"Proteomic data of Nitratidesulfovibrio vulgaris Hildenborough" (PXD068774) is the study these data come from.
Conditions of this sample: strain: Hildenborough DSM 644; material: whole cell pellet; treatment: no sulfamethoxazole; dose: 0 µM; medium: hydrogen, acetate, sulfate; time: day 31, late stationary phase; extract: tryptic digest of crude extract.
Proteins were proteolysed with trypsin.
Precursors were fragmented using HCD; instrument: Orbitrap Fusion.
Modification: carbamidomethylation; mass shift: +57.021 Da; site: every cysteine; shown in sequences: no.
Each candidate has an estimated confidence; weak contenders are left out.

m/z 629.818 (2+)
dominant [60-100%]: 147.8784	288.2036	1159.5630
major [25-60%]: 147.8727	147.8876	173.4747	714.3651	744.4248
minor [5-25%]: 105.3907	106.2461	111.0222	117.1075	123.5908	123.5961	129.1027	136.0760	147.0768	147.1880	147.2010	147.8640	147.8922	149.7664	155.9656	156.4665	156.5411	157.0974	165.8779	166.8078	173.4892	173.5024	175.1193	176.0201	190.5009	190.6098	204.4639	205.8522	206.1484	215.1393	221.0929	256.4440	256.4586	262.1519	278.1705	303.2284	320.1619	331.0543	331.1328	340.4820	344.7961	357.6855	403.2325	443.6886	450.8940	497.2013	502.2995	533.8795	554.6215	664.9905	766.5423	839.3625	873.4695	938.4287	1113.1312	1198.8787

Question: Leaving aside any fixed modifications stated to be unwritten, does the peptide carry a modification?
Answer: The answer is no.

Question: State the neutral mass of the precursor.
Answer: 1257.621 Da [(m/z − 1.00728) × 2].

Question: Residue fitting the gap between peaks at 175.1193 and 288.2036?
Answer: The distance between the peaks is 113.0843, which fits the residue mass of leucine or isoleucine (L/I), 113.0841.

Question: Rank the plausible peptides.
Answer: VGGGDEIEVDIR, probability 0.99

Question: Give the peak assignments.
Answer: y1 = 175.1193 | y2 = 288.2036 | y3 = 403.2325 | y4 = 502.2995 | y6 = 744.4248 | y7 = 873.4695 | y11 = 1159.5630 | b2 = 157.0974 | b6-18 = 497.2013 | a2 = 129.1027

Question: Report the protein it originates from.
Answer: Sigma-54 dependent transcriptional regulator/response regulator (DVU_3220, Q725H6), residues 269 to 280.

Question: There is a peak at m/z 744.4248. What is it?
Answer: m/z 744.4248 = y6; the last 6 residues (IEVDIR), charge 1+.

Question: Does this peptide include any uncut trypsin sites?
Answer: It has none.